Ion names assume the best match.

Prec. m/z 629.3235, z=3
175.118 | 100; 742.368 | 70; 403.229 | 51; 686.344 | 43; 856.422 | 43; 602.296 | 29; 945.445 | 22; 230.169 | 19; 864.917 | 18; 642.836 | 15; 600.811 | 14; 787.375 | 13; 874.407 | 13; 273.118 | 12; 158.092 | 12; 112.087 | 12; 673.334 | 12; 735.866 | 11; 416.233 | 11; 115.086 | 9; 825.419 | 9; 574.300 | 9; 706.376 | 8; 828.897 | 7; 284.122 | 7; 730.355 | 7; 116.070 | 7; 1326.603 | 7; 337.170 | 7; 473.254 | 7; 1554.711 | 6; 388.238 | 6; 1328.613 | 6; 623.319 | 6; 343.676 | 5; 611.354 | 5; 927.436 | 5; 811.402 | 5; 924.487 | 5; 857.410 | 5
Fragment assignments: 175.118 y1+, 403.229 y3+, 686.344 y6+, 343.676 y6++, 642.836 y13++, 735.866 y15++, 416.233 b2+, 473.254 b3+, 602.296 b4+, 673.334 b5+, 730.355 b6+, 787.375 b7+, 874.407 b8+, 945.445 b9+, 600.811 b11++, 742.368 b14++, 856.422 b16++, 158.092 y1-NH3+, 273.118 y2-NH3+, 825.419 y7-NH3+, 924.487 y8-NH3+, 927.436 b9-H2O+, 388.238 a2+, 574.300 a4+, 623.319 precursor-H2O+++, 284.122 PAD internal, 112.087 immonium R-NH3, 230.169 whole tag
Proposed sequence: [TMT6plex]-GEGEAGGSAVRPADLDR, 99%
PTMs: a TMT 6/10/11-plex tag on the N-terminus; Theoretical neutral mass: 1884.9493 Da; Mass error: -0.3 ppm; Intensity explained: 86%; Bond coverage: 11 of 16; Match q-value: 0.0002; From protein: Uncharacterized protein (CHLRE_05g234640v5, A0A2K3DSM6); Residues: 3079-3095; Protein's organism: Chlamydomonas reinhardtii; Precursor neutral mass: 1884.949 Da; Residues whose order the peaks leave open: G1-E2, V10-R11, P12-D14, L15-D16

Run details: organism=Chlamydomonas reinhardtii. Recorded for this sample: method: TMT 6-plex, Q Exactive Plus. The digestion used trypsin. The data were collected using HCD fragmentation.